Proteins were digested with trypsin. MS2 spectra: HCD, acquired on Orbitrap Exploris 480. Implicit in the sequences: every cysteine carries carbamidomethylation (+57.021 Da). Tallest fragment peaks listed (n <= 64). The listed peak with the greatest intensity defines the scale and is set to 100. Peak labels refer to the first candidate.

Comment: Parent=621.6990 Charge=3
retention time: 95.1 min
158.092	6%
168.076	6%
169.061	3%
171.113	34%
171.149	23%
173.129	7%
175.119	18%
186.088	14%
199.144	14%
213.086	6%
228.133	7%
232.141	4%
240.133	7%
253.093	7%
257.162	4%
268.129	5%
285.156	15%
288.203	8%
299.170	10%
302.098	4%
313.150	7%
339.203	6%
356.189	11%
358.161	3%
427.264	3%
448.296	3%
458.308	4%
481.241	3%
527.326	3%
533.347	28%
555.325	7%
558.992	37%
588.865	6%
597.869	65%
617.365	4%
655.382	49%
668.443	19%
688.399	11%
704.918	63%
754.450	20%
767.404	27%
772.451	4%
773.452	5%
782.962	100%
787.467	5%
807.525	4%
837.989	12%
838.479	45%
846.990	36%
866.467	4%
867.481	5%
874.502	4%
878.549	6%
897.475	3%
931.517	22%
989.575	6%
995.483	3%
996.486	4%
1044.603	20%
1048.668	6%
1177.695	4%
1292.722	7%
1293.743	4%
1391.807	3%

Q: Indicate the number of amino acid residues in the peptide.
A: 18 residues long.

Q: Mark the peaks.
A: y1 = 175.119, y2 = 232.141, y4 = 458.308, y6 = 668.443, y8²⁺ = 448.296, y10²⁺ = 533.347, y11²⁺ = 597.869, y12²⁺ = 655.382, y13²⁺ = 704.918, y14²⁺ = 754.450, y15²⁺ = 782.962, y16²⁺ = 846.990, b2 = 171.113, b3 = 299.170, b4 = 356.189, y1-NH3 = 158.092, y7-NH3 = 807.525, y8-NH3 = 878.549, y10-NH3 = 1048.668, y11-NH3 = 1177.695, y11-H2O²⁺ = 588.865, y12-NH3 = 1292.722, y13-NH3 = 1391.807, y16-H2O²⁺ = 837.989, y16-NH3²⁺ = 838.479, internal VV-CO = 171.149, internal QG = 186.088, internal VV = 199.144, internal VQ = 228.133, internal VQG = 285.156, internal DEG = 302.098

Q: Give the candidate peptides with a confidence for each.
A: AVQGVVDEGLARPILIGR (near certain, 99%)

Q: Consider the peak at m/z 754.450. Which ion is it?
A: m/z 754.450 is labelled y14²⁺, which refers to the last 14 residues (VVDEGLARPILIGR), charge 2+.

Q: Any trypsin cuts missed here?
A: There are none.

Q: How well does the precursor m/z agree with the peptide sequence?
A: From the calculated m/z, 621.6985, an error of +0.7 ppm follows.